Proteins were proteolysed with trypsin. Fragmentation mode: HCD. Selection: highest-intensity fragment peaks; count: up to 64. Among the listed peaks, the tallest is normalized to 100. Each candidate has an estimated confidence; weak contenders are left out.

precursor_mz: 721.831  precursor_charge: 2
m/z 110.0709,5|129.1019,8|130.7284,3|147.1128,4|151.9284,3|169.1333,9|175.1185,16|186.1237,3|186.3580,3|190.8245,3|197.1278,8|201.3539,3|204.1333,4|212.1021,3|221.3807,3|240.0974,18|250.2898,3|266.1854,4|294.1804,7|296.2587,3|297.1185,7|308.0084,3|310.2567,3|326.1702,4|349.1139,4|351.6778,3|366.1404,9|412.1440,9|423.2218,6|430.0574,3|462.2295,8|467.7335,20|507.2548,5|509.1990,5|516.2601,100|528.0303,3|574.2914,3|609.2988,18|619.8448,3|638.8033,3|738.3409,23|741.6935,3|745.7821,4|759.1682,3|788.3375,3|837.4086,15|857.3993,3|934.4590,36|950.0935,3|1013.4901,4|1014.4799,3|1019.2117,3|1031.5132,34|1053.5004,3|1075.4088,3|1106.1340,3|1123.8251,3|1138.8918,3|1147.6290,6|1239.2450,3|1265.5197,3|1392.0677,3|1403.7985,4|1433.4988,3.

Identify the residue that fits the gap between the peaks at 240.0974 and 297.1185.
The residue matching the gap of 57.0211 is glycine (G), residue mass 57.0215.

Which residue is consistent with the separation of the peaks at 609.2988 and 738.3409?
The two peaks differ by 129.0421; this matches glutamate (E), residue mass 129.0426.

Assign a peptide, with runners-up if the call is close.
1. (-17.03)-QQGDPPVEFATDR (0.99)

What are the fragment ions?
y1	175.1185
y4	462.2295
y5	609.2988
y6	738.3409
y7	837.4086
y8	934.4590
y8++	467.7335
y9	1031.5132
y9++	516.2601
b2	240.0974
b3	297.1185
b4	412.1440
b5	509.1990
y9-NH3	1014.4799
y9-H2O++	507.2548
a2	212.1021
internal-PV-CO	169.1333
internal-PV	197.1278
internal-PPV	294.1804
internal-PVE	326.1702
internal-PPVE	423.2218

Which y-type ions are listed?
y1, y4, y5, y6, y7, y8 and y9.

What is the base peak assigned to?
The signal at m/z 516.2601 is annotated y9++: the last 9 residues (PPVEFATDR), charge 2+.